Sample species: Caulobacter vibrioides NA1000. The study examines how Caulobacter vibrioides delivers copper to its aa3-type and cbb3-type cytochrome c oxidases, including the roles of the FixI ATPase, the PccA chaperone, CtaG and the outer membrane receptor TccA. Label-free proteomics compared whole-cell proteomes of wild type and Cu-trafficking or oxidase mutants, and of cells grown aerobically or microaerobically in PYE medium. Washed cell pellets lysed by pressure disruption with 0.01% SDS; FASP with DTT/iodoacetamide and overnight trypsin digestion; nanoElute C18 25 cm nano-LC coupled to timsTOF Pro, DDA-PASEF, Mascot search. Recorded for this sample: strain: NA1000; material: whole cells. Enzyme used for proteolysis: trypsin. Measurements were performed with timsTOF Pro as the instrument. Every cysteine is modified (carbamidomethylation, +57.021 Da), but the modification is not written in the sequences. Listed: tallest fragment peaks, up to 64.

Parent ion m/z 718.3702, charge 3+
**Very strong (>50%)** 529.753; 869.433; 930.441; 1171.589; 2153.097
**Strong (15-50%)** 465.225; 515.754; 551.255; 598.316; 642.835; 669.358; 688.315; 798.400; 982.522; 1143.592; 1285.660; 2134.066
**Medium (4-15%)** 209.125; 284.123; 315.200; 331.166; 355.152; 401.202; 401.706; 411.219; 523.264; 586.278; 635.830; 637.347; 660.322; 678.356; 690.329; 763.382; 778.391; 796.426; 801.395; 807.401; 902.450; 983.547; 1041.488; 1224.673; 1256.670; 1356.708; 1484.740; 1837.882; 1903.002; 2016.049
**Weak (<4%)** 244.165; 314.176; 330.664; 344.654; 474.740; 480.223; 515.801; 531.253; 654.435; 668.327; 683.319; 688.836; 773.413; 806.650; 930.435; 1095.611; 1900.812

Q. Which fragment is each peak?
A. 244.165 (y(2)), 315.200 (y(3)), 598.316 (y(6)), 669.358 (y(7)), 798.400 (y(8)), 869.433 (y(9)), 982.522 (y(10)), 1095.611 (y(11)), 2016.049 (y(19)), 480.223 (b(4)), 551.255 (b(5)), 688.315 (b(6)), 801.395 (b(7)), 401.202 (b(7)++), 930.441 (b(8)), 529.753 (b(9)++), 1171.589 (b(10)), 642.835 (b(11)++), 678.356 (b(12)++), 1484.740 (b(13)), 778.391 (b(14)++), 1041.488 (b(9)-NH3), 523.264 (a(5)), 660.322 (a(6)), 902.450 (a(8)), 1143.592 (a(10)), 2153.097 (parent), 284.123 (int PAD)

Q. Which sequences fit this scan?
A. HNDLAHLEQLLAEAPADAPK, probability 0.99

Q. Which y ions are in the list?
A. y2, y3, y6, y7, y8, y9, y10, y11 and y19.